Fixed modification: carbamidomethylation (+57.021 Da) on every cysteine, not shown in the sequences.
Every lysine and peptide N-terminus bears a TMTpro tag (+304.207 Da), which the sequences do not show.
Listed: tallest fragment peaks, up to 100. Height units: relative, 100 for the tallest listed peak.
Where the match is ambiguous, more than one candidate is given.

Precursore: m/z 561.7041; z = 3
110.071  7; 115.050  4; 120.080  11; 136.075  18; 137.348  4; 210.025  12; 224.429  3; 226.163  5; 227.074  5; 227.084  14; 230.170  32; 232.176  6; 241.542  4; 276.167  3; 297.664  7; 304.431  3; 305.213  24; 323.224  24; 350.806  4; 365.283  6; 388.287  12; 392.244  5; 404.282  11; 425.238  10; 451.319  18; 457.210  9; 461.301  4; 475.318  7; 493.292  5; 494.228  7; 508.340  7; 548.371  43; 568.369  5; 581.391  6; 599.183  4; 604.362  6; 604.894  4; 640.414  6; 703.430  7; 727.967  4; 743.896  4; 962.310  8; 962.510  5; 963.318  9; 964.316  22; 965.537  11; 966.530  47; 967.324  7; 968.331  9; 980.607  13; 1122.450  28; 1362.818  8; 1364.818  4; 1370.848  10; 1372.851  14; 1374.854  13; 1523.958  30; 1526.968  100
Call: VAEVKPK - very high, 99%
Elemental formula: C59[13C]21H138N12[15N]6O19
Calculated monoisotopic mass: 1682.0912 Da
Explained intensity: 19%
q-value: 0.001
Protein: Disheveled-associated activator of morphogenesis 1 (Daam1, A0A8I6GM04)
Observed mass: 1682.090 Da
Order taken from the database: none
Ion assignments: 226.163 = y1^2 | 305.213 = whole tag | 404.282 = b1 | 451.319 = y1 | 475.318 = b2 | 548.371 = y2 | 568.369 = b5^2 | 604.362 = b3 | 604.894 = y5^2 | 640.414 = y6^2 | 703.430 = b4

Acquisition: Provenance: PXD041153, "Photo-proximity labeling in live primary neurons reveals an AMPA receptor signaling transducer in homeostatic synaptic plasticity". Biological source: Rattus norvegicus. The enzyme used for digestion was trypsin. Instrument | Orbitrap Exploris 480. The software merged each recognised isotope cluster into one peak at charge 1.